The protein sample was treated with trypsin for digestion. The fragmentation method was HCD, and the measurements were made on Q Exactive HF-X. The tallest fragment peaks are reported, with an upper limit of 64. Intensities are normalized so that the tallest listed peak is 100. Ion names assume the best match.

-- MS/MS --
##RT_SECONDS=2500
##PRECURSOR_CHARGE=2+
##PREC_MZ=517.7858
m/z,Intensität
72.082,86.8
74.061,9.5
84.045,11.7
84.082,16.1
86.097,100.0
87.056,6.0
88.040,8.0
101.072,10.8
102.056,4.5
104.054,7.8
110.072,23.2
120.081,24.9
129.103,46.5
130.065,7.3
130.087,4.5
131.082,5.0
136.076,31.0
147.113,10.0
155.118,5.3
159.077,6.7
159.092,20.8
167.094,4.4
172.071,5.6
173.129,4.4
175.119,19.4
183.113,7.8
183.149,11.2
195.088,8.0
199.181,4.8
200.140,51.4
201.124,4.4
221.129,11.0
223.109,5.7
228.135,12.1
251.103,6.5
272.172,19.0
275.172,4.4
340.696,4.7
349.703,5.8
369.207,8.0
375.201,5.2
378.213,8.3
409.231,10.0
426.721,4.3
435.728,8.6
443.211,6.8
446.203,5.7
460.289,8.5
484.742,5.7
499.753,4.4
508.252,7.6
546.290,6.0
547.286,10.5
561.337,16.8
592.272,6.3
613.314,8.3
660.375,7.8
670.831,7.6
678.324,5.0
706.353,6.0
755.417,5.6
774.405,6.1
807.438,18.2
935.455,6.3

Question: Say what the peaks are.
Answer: 147.113: y1 +K, 547.286: y5, 660.375: y6 +L, 807.438: y7 +F, 228.135: b2 +NI, 375.201: b3 +F, 129.103: y1-H2O, 130.087: y1-NH3, 87.056: a1, 200.140: a2, 74.061: imm T, 84.045: imm Q-NH3, 84.082: imm K-NH3, 86.097: imm L/I, 101.072: imm Q, 120.081: imm F

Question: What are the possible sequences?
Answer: NIFLTQNGK
Certainty: almost certain

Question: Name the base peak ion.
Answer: The ion observed at m/z 86.097 is imm L/I. It represents the immonium ion of leucine or isoleucine.

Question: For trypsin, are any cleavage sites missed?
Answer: No.